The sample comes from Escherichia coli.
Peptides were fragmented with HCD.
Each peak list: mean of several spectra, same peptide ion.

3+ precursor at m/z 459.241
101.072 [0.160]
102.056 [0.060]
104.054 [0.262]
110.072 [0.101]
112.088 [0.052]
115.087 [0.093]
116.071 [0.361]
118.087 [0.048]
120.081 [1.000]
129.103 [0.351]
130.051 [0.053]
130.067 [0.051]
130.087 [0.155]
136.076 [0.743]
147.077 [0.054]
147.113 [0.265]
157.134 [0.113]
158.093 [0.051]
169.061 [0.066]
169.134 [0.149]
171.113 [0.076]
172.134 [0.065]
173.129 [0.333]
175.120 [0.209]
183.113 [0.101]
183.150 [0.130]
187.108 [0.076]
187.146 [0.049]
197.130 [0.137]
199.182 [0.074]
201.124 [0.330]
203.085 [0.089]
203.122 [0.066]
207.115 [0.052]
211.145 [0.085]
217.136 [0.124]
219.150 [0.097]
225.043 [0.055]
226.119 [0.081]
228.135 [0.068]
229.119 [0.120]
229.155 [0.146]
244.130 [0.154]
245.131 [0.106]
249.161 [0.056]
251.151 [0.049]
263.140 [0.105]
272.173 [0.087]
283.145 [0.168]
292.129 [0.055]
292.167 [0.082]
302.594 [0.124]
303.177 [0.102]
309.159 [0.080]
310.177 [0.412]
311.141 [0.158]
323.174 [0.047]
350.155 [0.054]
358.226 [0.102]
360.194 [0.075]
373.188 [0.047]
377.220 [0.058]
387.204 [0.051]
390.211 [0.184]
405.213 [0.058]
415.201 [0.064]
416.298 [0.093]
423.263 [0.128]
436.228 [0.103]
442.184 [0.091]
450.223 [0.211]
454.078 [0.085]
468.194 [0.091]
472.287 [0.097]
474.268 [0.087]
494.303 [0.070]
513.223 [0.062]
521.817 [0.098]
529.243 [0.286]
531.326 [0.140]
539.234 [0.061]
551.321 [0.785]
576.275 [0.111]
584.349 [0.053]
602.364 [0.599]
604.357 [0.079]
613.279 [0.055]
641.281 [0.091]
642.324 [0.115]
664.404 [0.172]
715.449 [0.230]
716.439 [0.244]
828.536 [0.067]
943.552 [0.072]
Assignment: YFMAAGAIGALYK, probability 99%
Mods: none | Elemental formula: C66H98N14O16S | Theoretical neutral mass: 1374.7006 Da | Bonds covered: 10 of 12 | Protein match: L-serine dehydratase 1 (sdaA, P16095) | Protein's organism: Escherichia coli | Residues whose order the peaks leave open: Y1-F2, A5-G6
Peaks accounted for: [(104.054, "M immonium"), (120.081, "F immonium"), (129.103, "y1-H2O"), (130.087, "y1-NH3"), (136.076, "Y immonium"), (147.077, "y2-NH3++"), (147.113, "y1"), (283.145, "a2"), (292.167, "y2-H2O"), (310.177, "y2"), (311.141, "b2"), (350.155, "int FMA"), (405.213, "int GALY"), (423.263, "y3"), (442.184, "b3"), (494.303, "y4"), (513.223, "b4"), (551.321, "y5"), (613.279, "a6"), (641.281, "b6"), (664.404, "y6")]